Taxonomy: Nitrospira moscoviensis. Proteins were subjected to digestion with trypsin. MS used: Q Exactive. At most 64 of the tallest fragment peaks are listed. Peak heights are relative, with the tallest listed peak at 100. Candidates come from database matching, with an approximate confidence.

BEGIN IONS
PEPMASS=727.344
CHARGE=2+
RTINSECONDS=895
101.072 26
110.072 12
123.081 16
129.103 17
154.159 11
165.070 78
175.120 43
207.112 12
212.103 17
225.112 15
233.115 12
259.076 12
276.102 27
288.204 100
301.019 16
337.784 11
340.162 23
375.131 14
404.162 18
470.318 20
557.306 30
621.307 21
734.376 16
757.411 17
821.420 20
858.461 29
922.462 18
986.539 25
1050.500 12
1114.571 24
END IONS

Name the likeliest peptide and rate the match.
M(ox)QQQTSIAM(ox)DIR
ID confidence: 99%

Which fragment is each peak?
175.120 y1, 288.204 y2, 621.307 y5, 821.420 y7, 922.462 y8, 276.102 b2, 404.162 b3, 557.306 y5-CH4SO, 212.103 b2-CH4SO, 259.076 b2-NH3, 340.162 b3-CH4SO, 101.072 immonium Q

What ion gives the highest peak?
m/z 288.204 is y2: the last 2 residues (IR), charge 1+.

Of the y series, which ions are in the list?
y1, y2, y5, y7 and y8.

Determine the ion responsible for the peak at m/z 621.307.
The ion at m/z 621.307 is y5, corresponding to the last 5 residues (AMDIR), charge 1+.